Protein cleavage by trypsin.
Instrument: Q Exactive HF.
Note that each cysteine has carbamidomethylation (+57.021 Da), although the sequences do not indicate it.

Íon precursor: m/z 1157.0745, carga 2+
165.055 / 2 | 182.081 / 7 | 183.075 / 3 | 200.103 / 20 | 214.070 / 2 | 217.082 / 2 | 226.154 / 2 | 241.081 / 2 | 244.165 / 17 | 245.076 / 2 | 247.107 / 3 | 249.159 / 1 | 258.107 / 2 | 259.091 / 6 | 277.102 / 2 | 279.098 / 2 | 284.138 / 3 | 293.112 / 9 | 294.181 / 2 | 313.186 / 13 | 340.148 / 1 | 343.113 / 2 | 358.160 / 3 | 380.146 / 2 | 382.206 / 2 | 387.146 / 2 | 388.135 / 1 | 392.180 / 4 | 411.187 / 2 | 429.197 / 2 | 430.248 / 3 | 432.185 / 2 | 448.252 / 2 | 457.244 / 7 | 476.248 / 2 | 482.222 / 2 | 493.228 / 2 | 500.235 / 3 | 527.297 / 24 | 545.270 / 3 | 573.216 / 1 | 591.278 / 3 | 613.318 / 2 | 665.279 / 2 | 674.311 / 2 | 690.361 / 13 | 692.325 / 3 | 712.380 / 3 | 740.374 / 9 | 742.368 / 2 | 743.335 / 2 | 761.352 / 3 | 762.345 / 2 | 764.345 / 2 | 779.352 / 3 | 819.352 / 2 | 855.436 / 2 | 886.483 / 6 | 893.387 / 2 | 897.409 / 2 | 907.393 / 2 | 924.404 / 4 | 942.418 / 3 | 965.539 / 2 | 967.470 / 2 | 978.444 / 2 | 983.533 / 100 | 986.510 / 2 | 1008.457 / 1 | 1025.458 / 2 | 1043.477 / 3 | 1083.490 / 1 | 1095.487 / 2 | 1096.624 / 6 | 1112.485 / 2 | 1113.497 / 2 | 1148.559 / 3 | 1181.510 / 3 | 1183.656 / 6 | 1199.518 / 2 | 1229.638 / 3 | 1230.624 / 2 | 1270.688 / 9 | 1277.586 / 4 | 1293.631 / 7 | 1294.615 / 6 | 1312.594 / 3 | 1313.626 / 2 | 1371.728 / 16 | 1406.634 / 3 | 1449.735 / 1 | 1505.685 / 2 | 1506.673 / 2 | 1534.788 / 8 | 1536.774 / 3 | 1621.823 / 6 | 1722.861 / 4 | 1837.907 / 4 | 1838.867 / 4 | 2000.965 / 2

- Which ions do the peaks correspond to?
  244.165 is y2, 430.248 is y3, 527.297 is y4, 690.361 is y5, 886.483 is y7, 983.533 is y8, 1096.624 is y9, 1183.656 is y10, 1270.688 is y11, 1371.728 is y12, 1534.788 is y13, 1621.823 is y14, 1722.861 is y15, 1837.907 is y16, 2000.965 is y17, 200.103 is b2, 313.186 is b3, 476.248 is b4, 591.278 is b5, 692.325 is b6, 779.352 is b7, 942.418 is b8, 1043.477 is b9, 226.154 is y2-18, 183.075 is b2-17, 674.311 is b6-18, 761.352 is b7-18, 924.404 is b8-18, 1025.458 is b9-18, 1112.485 is b10-18, 1199.518 is b11-18, 1312.594 is b12-18, 448.252 is a4, 1148.559 is prec-17^2, 217.082 is DT internal, 279.098 is YD internal, 284.138 is PW internal, 294.181 is PPV internal, 380.146 is YDT internal, 392.180 is LYD internal, 457.244 is PPVY internal, 493.228 is LYDT internal, 740.374 is PPVYPW internal, 1113.497 is b10-18 M+1

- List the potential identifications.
  1. AQLYDTSYTSSIPPVYPWPK, probability 99%

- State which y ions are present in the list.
  y2, y3, y4, y5, y7, y8, y9, y10, y11, y12, y13, y14, y15, y16 and y17.

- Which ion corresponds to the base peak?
  The peak at m/z 983.533 is assigned to y8, which represents the last 8 residues (PPVYPWPK), charge 1+.